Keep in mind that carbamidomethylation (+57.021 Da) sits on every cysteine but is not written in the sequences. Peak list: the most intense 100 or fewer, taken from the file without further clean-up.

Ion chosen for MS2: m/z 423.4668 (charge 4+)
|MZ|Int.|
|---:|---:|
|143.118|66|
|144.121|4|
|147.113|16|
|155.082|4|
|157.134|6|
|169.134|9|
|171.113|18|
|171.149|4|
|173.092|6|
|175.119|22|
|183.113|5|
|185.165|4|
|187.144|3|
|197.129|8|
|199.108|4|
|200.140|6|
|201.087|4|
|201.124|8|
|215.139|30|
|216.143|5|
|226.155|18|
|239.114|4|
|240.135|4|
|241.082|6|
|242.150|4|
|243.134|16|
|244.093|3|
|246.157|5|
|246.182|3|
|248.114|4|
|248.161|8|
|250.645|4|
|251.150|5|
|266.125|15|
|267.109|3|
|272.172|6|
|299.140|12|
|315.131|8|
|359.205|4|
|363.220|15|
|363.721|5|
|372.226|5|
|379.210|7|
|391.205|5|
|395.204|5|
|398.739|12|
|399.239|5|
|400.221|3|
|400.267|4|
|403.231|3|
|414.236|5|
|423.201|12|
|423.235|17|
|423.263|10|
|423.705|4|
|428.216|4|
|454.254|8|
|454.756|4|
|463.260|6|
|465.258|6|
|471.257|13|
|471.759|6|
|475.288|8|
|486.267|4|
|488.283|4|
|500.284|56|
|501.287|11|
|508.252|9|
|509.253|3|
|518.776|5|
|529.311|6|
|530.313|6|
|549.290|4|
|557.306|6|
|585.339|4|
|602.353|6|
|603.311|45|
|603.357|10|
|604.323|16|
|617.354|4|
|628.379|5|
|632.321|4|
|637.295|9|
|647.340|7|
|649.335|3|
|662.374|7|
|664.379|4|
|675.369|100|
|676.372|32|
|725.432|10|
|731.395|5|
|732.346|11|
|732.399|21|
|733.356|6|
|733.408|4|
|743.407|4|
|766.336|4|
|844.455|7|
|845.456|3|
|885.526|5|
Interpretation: GAHLEEEEAPKPLDR (secure)
Mods: none; Share of listed intensity explained: 23%; Residues the ladder does not order: G1-H3, L13-D14
Fragment matches: 175.119 is y1, 403.231 is y3, 500.284 is y4, 250.645 is y4²⁺, 628.379 is y5, 725.432 is y6, 363.220 is y6²⁺, 398.739 is y7²⁺, 463.260 is y8²⁺, 395.204 is y10³⁺, 266.125 is b3, 379.210 is b4, 508.252 is b5, 637.295 is b6, 766.336 is b7, 454.254 is y8-H2O²⁺, 518.776 is y9-H2O²⁺, 248.114 is b3-H2O, 363.721 is y6²⁺ iso1, 399.239 is y7²⁺ iso1, 454.756 is y8-H2O²⁺ iso1, 501.287 is y4 iso1, 509.253 is b5 iso1

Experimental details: The sample was taken from Cricetulus griseus. Conditions of this sample: strain: CHO-K1GS (non-antibody producing); material: cell pellet; medium: CD FortiCHO with 4 mM L-glutamine; treatment: cycloheximide before harvest; dose: 100 µg/ml for 5 min; time: 96 h (exponential phase). Protein digestion was performed with trypsin. The spectra come from Orbitrap Eclipse, and fragmentation was by HCD.